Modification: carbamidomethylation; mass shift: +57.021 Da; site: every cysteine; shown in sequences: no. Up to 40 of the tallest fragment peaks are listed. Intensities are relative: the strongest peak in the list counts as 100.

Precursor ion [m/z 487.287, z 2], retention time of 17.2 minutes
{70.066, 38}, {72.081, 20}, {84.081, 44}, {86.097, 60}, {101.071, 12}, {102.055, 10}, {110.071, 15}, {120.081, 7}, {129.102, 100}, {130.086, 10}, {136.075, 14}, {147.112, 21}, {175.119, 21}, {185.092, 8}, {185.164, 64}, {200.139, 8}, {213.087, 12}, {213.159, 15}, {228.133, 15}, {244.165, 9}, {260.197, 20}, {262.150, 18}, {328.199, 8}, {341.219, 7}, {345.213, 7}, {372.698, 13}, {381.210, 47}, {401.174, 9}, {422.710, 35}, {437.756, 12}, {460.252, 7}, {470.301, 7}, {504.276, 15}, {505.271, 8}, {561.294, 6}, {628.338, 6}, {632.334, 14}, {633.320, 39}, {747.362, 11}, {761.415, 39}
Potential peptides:
1. VIKEIESR - confident, 99%
Modifications: none; Molecular formula: C42H76N12O14; Calculated monoisotopic mass: 972.5604 Da; Share of listed intensity explained: 51%; Bonds covered: 6 of 7; Protein: Trifunctional enzyme subunit alpha, mitochondrial (A0A7M7GF85); Taxon: Nasonia vitripennis; Neutral mass: 972.559 Da; Order not fixed by the main ion series: I5-E6
Assignments:
{70.066, 38} (none), {72.081, 20} (immonium V), {84.081, 44} (immonium K-17), {86.097, 60} (immonium L/I), {101.071, 12} (none), {102.055, 10} (immonium E), {110.071, 15} (none), {120.081, 7} (none), {129.102, 100} (none), {130.086, 10} (none), {136.075, 14} (none), {147.112, 21} (none), {175.119, 21} (y1), {185.092, 8} (none), {185.164, 64} (a2), {200.139, 8} (none), {213.087, 12} (none), {213.159, 15} (b2), {228.133, 15} (none), {244.165, 9} (none), {260.197, 20} (none), {262.150, 18} (y2), {328.199, 8} (none), {341.219, 7} (none), {345.213, 7} (none), {372.698, 13} (y6-17^2+), {381.210, 47} (y6^2+), {401.174, 9} (none), {422.710, 35} (none), {437.756, 12} (y7^2+), {460.252, 7} (none), {470.301, 7} (b4), {504.276, 15} (y4), {505.271, 8} (none), {561.294, 6} (none), {628.338, 6} (none), {632.334, 14} (none), {633.320, 39} (y5), {747.362, 11} (none), {761.415, 39} (y6)
Further peaks fit a co-eluting peptide: GAPDATGEVR, charge 2, m/z 486.74; its peaks: 460.252 y4, 561.294 y5, 632.334 y6, 747.362 y7

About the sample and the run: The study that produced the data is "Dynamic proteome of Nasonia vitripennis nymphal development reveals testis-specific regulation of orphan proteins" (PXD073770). The sample derives from Nasonia vitripennis. The proteins were cleaved with trypsin. Analysis was carried out on Q Exactive HF.